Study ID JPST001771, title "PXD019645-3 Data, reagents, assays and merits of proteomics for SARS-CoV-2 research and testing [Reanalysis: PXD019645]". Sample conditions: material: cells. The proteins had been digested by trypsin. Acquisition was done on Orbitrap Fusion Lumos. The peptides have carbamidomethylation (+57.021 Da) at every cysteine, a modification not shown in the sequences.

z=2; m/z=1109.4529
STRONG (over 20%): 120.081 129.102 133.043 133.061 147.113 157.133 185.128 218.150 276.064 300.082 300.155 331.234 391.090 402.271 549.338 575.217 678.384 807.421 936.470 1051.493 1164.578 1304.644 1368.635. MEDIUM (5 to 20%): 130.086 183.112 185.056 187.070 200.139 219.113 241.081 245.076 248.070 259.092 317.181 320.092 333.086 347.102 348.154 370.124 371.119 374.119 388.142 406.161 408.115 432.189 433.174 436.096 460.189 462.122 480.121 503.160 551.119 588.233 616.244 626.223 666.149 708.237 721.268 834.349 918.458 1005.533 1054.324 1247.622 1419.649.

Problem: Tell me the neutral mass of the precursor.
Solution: 2216.891 Da; that is (m/z − 1.00728) times 2.

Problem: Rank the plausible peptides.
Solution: LADCDCDGM(ox)LDEEEFALAK
How sure: almost certain, 99%

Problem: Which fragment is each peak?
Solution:
mz,ion
147.113,y1+
218.150,y2+
331.234,y3+
402.271,y4+
549.338,y5+
678.384,y6+
807.421,y7+
936.470,y8+
1051.493,y9+
1164.578,y10+
1368.635,y12+
185.128,b2+
300.155,b3+
460.189,b4+
575.217,b5+
1054.324,b9+
129.102,y1-H2O+
130.086,y1-NH3+
200.139,y2-H2O+
918.458,y8-H2O+
1247.622,y11-CH4SO+
1304.644,y12-CH4SO+
157.133,a2+
432.189,a4+
187.070,int. AD
219.113,int. FA
241.081,int. EE-H2O
245.076,int. DE
248.070,int. DC-CO
259.092,int. EE
276.064,int. DC
320.092,int. DGM(ox)
333.086,int. CDG
347.102,int. ADC
348.154,int. EFA
374.119,int. DEE
391.090,int. DCD
406.161,int. EEF
433.174,int. DGM(ox)L
436.096,int. CDC
480.121,int. CDGM(ox)
503.160,int. DEEE
551.119,int. DCDC
120.081,imm. F
133.043,imm. C(cam)

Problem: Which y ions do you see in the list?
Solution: y1, y2, y3, y4, y5, y6, y7, y8, y9, y10 and y12.